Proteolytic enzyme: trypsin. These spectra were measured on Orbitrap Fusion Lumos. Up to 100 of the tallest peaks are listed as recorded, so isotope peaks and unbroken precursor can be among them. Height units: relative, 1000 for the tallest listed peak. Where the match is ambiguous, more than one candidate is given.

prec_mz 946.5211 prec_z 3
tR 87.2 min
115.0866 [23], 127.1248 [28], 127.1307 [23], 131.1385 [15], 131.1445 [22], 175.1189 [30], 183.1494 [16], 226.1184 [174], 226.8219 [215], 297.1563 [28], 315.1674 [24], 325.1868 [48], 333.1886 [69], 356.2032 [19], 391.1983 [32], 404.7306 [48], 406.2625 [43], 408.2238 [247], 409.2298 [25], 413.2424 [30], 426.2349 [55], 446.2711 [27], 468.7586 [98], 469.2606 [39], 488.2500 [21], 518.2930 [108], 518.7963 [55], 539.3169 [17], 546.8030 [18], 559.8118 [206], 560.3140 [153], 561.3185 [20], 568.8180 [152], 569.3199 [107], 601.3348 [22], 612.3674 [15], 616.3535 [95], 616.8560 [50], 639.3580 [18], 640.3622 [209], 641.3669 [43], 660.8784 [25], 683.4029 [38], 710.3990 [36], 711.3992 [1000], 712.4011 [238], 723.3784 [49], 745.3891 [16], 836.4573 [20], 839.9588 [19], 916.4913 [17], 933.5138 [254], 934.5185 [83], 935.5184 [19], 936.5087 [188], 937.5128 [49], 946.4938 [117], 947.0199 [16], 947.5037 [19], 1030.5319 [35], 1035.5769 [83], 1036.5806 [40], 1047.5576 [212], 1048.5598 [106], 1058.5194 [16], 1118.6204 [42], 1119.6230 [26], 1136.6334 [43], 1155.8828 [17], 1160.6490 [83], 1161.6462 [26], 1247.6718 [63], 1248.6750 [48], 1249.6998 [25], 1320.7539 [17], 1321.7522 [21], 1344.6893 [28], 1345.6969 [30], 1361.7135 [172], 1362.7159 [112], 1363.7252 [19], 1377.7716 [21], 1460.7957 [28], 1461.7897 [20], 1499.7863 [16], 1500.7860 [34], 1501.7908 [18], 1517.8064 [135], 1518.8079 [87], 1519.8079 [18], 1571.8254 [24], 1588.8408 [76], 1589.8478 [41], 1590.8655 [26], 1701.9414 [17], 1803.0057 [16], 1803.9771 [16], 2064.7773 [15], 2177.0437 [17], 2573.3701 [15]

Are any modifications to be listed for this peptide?
Yes - a TMTpro tag on the N-terminus.

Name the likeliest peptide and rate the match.
#1 [+304.2071]-TYAAPQVTLAGVNSINPLYNLSAR | 99%

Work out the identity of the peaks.
127.1248 (reporter), 127.1307 (reporter), 131.1385 (reporter), 131.1445 (reporter), 175.1189 (y1), 226.1184 (internal PQ), 297.1563 (internal APQ), 315.1674 (internal NSI), 325.1868 (internal PQV), 333.1886 (y3), 391.1983 (internal LYN), 406.2625 (b1), 426.2349 (internal PQVT), 446.2711 (y4), 488.2500 (internal NPLY), 539.3169 (internal PQVTL), 601.3348 (internal PLYNL), 612.3674 (a3), 640.3622 (b3), 641.3669 (b3 isotope), 683.4029 (a4), 711.3992 (b4), 712.4011 (b4 isotope), 723.3784 (y6), 836.4573 (y7), 916.4913 (y8-NH3), 933.5138 (y8), 934.5185 (y8 isotope), 935.5184 (y8 2nd isotope), 936.5087 (b6), 937.5128 (b6 isotope), 1030.5319 (y9-NH3), 1035.5769 (b7), 1036.5806 (b7 isotope), 1047.5576 (y9), 1048.5598 (y9 isotope), 1118.6204 (b8-H2O), 1119.6230 (b8-H2O isotope), 1136.6334 (b8), 1160.6490 (y10), 1161.6462 (y10 isotope), 1247.6718 (y11), 1248.6750 (y11 isotope), 1249.6998 (b9), 1320.7539 (b10), 1321.7522 (b10 isotope), 1344.6893 (y12-NH3), 1345.6969 (y12-NH3 isotope), 1361.7135 (y12), 1362.7159 (y12 isotope), 1363.7252 (y12 2nd isotope), 1377.7716 (b11), 1460.7957 (y13), 1461.7897 (y13 isotope), 1499.7863 (y14-H2O), 1500.7860 (y14-NH3), 1501.7908 (y14-NH3 isotope), 1517.8064 (y14), 1518.8079 (y14 isotope), 1519.8079 (y14 2nd isotope), 1571.8254 (y15-NH3), 1588.8408 (y15), 1589.8478 (y15 isotope), 1701.9414 (y16)

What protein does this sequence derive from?
Lipoprotein (Bd1463, Q6MN03), residues 169 to 192.